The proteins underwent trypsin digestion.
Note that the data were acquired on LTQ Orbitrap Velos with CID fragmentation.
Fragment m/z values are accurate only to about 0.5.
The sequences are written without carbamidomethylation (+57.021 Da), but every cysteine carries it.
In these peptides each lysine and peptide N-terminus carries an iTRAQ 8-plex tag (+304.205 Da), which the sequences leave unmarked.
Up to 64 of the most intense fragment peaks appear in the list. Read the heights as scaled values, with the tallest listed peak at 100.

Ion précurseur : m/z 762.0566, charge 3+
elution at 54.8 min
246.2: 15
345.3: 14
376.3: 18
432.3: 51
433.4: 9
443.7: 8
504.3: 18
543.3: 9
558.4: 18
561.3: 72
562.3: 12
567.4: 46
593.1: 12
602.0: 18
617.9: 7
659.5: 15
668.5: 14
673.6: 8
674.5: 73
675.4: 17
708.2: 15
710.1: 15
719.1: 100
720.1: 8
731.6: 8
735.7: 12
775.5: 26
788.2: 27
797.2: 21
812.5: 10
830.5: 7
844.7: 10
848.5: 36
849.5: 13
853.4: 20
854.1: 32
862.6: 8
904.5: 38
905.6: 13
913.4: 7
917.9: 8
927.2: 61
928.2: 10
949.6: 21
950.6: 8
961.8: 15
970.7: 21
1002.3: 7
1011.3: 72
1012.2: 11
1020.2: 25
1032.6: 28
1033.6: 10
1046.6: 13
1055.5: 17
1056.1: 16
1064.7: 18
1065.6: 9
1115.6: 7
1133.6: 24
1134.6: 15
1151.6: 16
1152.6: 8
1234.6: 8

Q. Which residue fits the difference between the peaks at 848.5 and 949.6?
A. Delta = 101.1; match: threonine (T) (residue mass 101.0).

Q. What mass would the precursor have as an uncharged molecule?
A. 2283.148 Da = 3 × (m/z − 1.00728).

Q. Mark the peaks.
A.
y2: 246.2
y3: 345.3
y4: 432.3
y8: 848.5
y9: 949.6
y10: 1064.7
y11: 1151.6
b1: 376.3
b2: 504.3
b5: 775.5
b6: 904.5
b7: 1032.6
b8: 1133.6
b10 2+: 668.5
b11 2+: 719.1
b15 2+: 927.2
b16 2+: 970.7
b17 2+: 1020.2
b18 2+: 1055.5
y8-H2O: 830.5
y12-H2O: 1234.6
y12-H2O 2+: 617.9
b8-H2O: 1115.6
b9-H2O 2+: 602.0
b10-H2O 2+: 659.5
b11-H2O 2+: 710.1
b17-H2O 2+: 1011.3
y5 or b3: 561.3
b8 2+ or y11-H2O 2+: 567.4
y6 or b4: 674.5
b14-H2O 2+ or y16-H2O 2+: 853.4
b18-H2O 2+ or y10-H2O: 1046.6
y4 M+1: 433.4
y8 M+1: 849.5
b6 M+1: 905.6
y9 M+1: 950.6
b7 M+1: 1033.6
y10 M+1: 1065.6
b8 M+1: 1134.6
y11 M+1: 1152.6

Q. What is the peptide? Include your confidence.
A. AQGLTEQTSDTSSLESVAR (confidence 0.99)

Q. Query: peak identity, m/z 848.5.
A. Identity of m/z 848.5: y8 - the last 8 residues (SSLESVAR), charge 1+.

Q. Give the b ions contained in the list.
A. b1, b2, b5, b6, b7, b8, b10, b11, b15, b16, b17 and b18.

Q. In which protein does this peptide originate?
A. Nuclear transcription factor, X-box binding 1 (Nfx1, A0ABK0M1C8, Rattus norvegicus), residues 118 to 136.